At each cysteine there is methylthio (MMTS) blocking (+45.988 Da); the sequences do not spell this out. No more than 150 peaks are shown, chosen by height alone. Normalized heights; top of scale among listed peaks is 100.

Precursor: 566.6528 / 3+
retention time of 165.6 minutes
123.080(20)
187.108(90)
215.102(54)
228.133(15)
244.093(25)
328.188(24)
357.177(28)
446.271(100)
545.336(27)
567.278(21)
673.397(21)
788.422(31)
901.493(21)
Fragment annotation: 446.271 is y4, 545.336 is y5, 673.397 is y6, 788.422 is y7, 215.102 is b2, 328.188 is b3, 187.108 is a2, 228.133 is int IN, 244.093 is int NE, 357.177 is int INE
Best candidate: DVLINELLDQVTLGR
Confidence: 99%
Modifications: none
Formula: C74H128N20O25
Calculated mass: 1696.9359 Da
Explained intensity: 87%
Cleavages seen: 6 of 14
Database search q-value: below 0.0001
Organism: Saccharomyces cerevisiae

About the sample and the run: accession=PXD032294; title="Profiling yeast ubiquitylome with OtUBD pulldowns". Species sampled: Saccharomyces cerevisiae. Experimental condition: material: whole cell lysate, affinity pulldown eluate; medium: YPD; time: mid-exponential phase. Enzymatic digestion was performed using trypsin. Spectra from Q Exactive.